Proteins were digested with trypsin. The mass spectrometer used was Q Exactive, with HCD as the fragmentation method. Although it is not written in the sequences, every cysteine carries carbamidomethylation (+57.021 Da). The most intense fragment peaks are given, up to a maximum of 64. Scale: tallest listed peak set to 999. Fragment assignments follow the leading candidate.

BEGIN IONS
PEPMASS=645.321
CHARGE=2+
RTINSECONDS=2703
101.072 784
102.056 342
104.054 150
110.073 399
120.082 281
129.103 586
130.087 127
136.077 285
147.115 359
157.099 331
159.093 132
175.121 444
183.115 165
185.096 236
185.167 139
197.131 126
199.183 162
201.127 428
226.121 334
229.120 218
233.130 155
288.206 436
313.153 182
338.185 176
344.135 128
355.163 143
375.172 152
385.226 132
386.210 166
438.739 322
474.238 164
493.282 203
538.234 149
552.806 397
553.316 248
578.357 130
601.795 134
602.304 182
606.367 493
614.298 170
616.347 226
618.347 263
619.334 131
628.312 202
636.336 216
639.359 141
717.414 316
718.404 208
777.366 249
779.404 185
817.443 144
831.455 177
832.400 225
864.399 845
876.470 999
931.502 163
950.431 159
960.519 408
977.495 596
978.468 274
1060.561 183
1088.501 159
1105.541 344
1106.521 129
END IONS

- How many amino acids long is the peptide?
  Residue count: 10.

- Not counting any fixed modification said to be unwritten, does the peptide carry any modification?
  No modification to report.

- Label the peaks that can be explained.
  101.072 -> Q immonium | 102.056 -> E immonium | 120.082 -> F immonium | 136.077 -> Y immonium | 157.099 -> a(2)+ | 175.121 -> y(1)+ | 185.096 -> b(2)+ | 313.153 -> b(3)+ | 338.185 -> y(2)+ | 601.795 -> y(9)++ | 614.298 -> y(4)+ | 777.366 -> y(5)+ | 864.399 -> y(6)+ | 977.495 -> y(7)+ | 1088.501 -> y(8)-NH3+ | 1105.541 -> y(8)+

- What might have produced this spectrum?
  1) SPQLSYFEYR (prob. 0.99)